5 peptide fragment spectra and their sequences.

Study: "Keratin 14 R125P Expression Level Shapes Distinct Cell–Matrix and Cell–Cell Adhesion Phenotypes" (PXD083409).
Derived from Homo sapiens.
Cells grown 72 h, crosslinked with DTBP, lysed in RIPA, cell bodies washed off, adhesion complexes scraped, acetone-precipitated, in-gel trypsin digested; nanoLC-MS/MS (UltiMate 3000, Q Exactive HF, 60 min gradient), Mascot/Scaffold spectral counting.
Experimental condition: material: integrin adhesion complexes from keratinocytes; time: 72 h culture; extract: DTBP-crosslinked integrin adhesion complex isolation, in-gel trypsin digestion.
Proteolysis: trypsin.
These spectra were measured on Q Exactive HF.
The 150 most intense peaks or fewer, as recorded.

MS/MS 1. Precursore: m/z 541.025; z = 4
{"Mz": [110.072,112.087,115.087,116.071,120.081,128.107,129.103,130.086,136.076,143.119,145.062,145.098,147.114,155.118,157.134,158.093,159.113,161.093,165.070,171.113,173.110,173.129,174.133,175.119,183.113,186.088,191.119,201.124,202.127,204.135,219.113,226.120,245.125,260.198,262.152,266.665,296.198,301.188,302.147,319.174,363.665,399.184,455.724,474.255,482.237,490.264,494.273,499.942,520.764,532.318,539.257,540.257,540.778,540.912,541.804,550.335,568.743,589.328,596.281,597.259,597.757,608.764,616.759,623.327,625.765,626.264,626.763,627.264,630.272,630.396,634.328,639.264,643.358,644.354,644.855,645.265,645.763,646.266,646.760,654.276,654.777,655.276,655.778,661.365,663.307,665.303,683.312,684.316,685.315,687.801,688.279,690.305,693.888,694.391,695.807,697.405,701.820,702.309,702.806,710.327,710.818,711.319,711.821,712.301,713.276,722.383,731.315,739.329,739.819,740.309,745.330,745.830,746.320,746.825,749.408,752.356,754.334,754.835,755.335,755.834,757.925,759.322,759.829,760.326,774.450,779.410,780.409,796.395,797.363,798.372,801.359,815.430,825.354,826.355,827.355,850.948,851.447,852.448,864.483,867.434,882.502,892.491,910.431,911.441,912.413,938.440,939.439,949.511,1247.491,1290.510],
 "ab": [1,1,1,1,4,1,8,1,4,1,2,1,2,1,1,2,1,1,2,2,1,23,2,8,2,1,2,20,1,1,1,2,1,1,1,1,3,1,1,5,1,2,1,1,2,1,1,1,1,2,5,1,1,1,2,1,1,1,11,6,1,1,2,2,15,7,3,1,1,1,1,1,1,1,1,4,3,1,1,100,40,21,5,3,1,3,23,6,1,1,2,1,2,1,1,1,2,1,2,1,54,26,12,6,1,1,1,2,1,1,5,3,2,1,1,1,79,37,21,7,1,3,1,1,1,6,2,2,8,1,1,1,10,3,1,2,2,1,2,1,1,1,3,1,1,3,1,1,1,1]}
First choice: M(ox)QANADQVERDILETQKR - probable
Mods: oxidation on M1 | Bond coverage: 9 of 17 | Protein: Envoplakin (EVPL, Q92817) | Residues: 46-63 | Observed mass: 2160.071 Da
Marked peaks: 175.12 = y1; 661.37 = y5; 532.32 = y4; 851.45 = y14²⁺ M+1; 850.95 = y14²⁺; 158.09 = y1-NH3; 693.89 = y11²⁺; 112.09 = imm. R-NH3; 815.43 = y13²⁺; 757.93 = y12²⁺; 644.35 = y10²⁺; 266.67 = y4²⁺; 774.45 = y6; 694.39 = y11²⁺ M+1; 643.36 = y5-H2O; 644.86 = y10²⁺ M+1; 749.41 = y12-NH3²⁺

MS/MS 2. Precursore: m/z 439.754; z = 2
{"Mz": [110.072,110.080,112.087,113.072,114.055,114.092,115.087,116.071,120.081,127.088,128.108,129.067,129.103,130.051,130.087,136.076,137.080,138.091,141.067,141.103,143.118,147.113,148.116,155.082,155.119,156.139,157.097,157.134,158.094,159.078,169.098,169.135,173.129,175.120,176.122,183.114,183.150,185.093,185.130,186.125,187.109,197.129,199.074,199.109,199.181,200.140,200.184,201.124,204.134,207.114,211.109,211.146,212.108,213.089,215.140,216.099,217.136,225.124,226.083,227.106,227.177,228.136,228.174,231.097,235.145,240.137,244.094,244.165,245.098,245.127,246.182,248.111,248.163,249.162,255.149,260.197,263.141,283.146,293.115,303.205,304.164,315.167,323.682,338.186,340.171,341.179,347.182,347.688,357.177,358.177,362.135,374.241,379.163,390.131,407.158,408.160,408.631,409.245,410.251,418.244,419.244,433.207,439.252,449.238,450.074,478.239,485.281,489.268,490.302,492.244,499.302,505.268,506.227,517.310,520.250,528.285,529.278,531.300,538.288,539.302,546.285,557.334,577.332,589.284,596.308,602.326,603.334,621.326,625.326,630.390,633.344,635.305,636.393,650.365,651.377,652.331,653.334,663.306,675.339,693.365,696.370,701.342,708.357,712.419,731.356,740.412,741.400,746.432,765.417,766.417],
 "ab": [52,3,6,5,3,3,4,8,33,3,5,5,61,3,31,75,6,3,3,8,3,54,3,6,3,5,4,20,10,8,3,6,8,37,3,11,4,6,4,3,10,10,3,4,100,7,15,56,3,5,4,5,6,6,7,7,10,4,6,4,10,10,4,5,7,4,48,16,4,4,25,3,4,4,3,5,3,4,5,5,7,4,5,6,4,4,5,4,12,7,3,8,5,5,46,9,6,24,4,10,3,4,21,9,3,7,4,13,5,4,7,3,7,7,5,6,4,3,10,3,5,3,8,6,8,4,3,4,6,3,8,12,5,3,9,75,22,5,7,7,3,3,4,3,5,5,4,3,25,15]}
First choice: IIFDSVGK - probable
Mods: none | Bond coverage: 7 of 7 | Protein: Urocortin (UCN, P55089) | Residues: 117-124 | Observed mass: 877.493 Da
Marked peaks: 199.18 = a2; 652.33 = y6; 129.10 = y1-H2O; 147.11 = y1; 120.08 = imm. F; 130.09 = y1-NH3; 765.42 = y7; 653.33 = y6 M+1; 200.18 = a2 M+1; 766.42 = y7 M+1; 489.27 = b4; 635.31 = y6-NH3; 187.11 = y2-NH3; 227.18 = b2; 374.24 = b3; 303.21 = y3; 505.27 = y5; 186.13 = y2-H2O; 204.13 = y2; 148.12 = y1 M+1

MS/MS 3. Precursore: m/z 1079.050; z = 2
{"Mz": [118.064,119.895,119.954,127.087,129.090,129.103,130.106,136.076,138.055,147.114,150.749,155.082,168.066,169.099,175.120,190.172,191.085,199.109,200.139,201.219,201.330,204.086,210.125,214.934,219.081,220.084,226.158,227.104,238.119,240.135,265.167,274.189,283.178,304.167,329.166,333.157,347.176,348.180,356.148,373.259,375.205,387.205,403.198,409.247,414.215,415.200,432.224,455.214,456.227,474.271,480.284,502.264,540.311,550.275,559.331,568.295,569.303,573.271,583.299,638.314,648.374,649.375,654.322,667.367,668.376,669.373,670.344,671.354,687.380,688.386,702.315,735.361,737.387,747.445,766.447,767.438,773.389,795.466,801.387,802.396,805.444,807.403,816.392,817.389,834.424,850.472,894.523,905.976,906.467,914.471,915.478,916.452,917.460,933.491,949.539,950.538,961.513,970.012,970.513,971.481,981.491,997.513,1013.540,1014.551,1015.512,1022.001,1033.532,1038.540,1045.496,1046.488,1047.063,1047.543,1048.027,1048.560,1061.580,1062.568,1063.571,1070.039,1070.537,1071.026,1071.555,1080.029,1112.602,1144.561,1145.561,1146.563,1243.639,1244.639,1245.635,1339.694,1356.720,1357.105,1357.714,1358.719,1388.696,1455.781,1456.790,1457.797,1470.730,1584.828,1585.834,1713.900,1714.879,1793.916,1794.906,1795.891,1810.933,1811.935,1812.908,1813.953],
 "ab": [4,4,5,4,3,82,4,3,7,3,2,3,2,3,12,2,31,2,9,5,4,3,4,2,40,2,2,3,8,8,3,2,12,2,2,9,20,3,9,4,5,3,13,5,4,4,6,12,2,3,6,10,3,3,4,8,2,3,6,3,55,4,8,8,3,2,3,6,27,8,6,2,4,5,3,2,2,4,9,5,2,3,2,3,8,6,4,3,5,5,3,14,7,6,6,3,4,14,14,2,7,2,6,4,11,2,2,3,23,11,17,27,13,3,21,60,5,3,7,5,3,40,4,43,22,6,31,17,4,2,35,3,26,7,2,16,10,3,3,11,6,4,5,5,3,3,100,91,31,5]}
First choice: M(ox)AKPEEVLVVENDQGEVVR - secure
Mods: oxidation on M1 | Bond coverage: 14 of 18 | Protein: Exportin-1 (XPO1, O14980) | Residues: 424-442 | Observed mass: 2156.085 Da
Marked peaks: 1810.93 = y16; 1811.94 = y16 M+1; 1144.56 = y10; 219.08 = b2; 1356.72 = y12; 191.09 = a2; 1243.64 = y11; 687.38 = y6; 1357.71 = y12 M+1; 1045.50 = y9; 1145.56 = y10 M+1; 347.18 = b3; 1244.64 = y11 M+1; 1455.78 = y13; 916.45 = y8; 970.51 = y17²⁺ M+1; 970.01 = y17²⁺; 455.21 = internal PEEV; 283.18 = b3-CH4SO; 175.12 = y1; 1584.83 = y14; 1456.79 = y13 M+1; 200.14 = internal AK; 356.15 = internal PEE; 801.39 = b7; 667.37 = internal PEEVLV; 688.39 = y6 M+1; 917.46 = y8 M+1; 1070.54 = parent-NH3²⁺; 1358.72 = y12 M+2; 1013.54 = b9; 949.54 = b9-CH4SO; 1585.83 = y14 M+1; 850.47 = b8-CH4SO; 1146.56 = y10 M+2; 702.32 = b6; 802.40 = b7 M+1; 1793.92 = y16-NH3; 914.47 = b8; 373.26 = y3; 737.39 = b7-CH4SO; 1112.60 = b10; 1014.55 = b9 M+1; 961.51 = y17-NH3²⁺; 559.33 = y5; 1245.64 = y11 M+2; 1070.04 = parent-H2O²⁺; 915.48 = b8 M+1; 1794.91 = y16-NH3 M+1; 638.31 = b6-CH4SO; 573.27 = b5; 227.10 = internal PE; 905.98 = y16²⁺; 1457.80 = y13 M+2; 670.34 = y6-NH3; 950.54 = b9-CH4SO M+1; 348.18 = b3 M+1; 155.08 = b2-CH4SO; 1470.73 = b13; 220.08 = b2 M+1; 199.11 = internal PE-CO; 274.19 = y2; 773.39 = a7; 1339.69 = y12-NH3; 329.17 = b3-H2O; 226.16 = internal KP

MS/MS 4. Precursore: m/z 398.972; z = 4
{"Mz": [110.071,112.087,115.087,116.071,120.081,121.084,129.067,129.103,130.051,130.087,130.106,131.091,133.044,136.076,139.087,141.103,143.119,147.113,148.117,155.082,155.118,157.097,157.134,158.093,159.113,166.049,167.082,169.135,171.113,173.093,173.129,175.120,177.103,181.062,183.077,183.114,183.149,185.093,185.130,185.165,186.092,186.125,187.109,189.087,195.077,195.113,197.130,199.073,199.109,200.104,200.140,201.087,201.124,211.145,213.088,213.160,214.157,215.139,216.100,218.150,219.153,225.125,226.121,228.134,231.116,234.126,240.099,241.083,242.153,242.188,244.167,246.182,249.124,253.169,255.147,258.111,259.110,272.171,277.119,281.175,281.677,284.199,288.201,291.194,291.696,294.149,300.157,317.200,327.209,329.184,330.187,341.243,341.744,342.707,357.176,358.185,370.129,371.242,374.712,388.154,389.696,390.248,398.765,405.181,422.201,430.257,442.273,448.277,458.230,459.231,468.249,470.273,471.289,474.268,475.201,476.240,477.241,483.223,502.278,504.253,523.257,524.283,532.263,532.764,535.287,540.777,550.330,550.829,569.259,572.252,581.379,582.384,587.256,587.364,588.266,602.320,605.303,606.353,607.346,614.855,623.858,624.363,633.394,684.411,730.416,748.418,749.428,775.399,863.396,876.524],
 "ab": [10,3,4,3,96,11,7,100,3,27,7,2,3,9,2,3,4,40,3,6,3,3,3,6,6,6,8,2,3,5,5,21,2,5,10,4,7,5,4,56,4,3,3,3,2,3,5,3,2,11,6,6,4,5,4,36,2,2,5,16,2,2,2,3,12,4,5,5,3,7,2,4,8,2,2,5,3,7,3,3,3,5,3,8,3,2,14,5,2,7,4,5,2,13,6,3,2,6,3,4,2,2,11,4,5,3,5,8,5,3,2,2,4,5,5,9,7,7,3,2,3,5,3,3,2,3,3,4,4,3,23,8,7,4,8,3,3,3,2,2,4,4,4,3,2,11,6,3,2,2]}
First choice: AQFEQLKDGKTTVK - secure
Mods: none | Bond coverage: 8 of 13 | Protein: Plectin (PLEC, Q15149) | Residues: 3463-3476 | Observed mass: 1591.859 Da
Marked peaks: 129.10 = y1-H2O; 120.08 = imm. F; 147.11 = y1; 130.09 = y1-NH3; 121.08 = imm. F M+1; 748.42 = y7; 200.10 = b2; 183.08 = b2-NH3; 448.28 = y4; 130.11 = y1-H2O M+1; 317.20 = y6²⁺; 624.36 = y11²⁺ M+1; 246.18 = y2; 633.39 = y6; 623.86 = y11²⁺; 550.33 = y10-H2O²⁺; 374.71 = y7²⁺; 148.12 = y1 M+1; 730.42 = y7-H2O; 131.09 = y1-NH3 M+1; 876.52 = y8; 614.86 = y11-H2O²⁺

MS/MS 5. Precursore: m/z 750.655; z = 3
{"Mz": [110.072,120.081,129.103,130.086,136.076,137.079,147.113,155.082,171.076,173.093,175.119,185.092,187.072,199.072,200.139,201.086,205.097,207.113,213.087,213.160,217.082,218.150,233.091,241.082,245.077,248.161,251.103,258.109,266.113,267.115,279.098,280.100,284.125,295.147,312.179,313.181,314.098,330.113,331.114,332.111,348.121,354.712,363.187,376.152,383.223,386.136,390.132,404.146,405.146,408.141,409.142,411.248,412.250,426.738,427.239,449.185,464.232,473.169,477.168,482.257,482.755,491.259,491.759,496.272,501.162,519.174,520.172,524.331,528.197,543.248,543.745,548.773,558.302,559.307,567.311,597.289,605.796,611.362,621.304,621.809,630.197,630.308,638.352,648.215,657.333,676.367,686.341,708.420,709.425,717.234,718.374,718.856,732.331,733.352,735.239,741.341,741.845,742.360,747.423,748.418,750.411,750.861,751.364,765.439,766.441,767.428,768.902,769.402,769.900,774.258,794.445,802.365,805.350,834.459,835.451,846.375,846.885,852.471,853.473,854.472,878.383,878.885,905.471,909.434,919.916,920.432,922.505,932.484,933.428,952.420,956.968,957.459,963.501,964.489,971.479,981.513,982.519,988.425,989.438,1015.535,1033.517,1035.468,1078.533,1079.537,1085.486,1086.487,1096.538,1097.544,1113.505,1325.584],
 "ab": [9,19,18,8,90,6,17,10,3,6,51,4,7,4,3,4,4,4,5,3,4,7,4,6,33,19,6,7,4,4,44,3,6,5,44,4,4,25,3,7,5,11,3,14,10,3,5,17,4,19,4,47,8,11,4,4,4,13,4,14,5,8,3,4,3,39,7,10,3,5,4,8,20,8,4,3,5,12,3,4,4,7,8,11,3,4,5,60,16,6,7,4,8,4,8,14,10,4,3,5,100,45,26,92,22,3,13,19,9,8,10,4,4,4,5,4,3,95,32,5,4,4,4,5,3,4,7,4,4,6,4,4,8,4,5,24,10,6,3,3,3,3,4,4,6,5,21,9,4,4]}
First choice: EAM(ox)FFESYGHSSHM(ox)LTDTK - probable
Mods: oxidation on M3 and oxidation on M14 | Bond coverage: 8 of 18 | Protein: Isoform 3 of Dystonin (DST, Q03001-3) | Residues: 2378-2396 | Observed mass: 2248.943 Da
Marked peaks: 136.08 = imm. Y; 330.11 = b3-H2O; 248.16 = y2; 120.08 = imm. F; 129.10 = y1-H2O; 147.11 = y1; 110.07 = imm. H; 130.09 = y1-NH3; 284.13 = b3-CH4SO; 137.08 = imm. Y M+1; 173.09 = a2; 348.12 = b3; 971.48 = y9-CH4SO; 878.38 = y15²⁺; 878.89 = y15²⁺ M+1; 464.23 = y4; 201.09 = b2; 363.19 = y3; 331.11 = b3-H2O M+1; 1035.47 = y9